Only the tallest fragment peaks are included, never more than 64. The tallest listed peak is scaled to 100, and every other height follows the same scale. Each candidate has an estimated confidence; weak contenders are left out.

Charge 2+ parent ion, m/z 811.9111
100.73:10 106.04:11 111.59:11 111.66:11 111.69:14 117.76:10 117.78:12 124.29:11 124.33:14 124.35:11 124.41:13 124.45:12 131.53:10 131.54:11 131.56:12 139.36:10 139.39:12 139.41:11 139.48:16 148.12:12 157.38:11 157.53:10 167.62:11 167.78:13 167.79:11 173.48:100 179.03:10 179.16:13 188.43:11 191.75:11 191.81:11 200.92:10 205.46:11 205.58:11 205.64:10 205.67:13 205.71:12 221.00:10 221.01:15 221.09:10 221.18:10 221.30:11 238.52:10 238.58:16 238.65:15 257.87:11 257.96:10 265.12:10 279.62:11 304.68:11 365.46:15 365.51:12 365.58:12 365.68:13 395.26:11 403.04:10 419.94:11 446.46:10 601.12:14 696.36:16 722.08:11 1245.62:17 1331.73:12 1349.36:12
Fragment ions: 1245.62 y11 | 265.12 b2
Leading candidate: YTLNTQDSQALNVR
Probability correct: 60%

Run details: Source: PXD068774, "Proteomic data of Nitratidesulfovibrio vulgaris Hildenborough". The analysed material came from Nitratidesulfovibrio vulgaris str. Hildenborough. Conditions of this sample: strain: Hildenborough DSM 644; material: whole cell pellet; treatment: no sulfamethoxazole; dose: 0 µM; medium: hydrogen, acetate, sulfate; time: day 31, late stationary phase; extract: tryptic digest of crude extract. Digest: trypsin. Instrument: Orbitrap Fusion, HCD.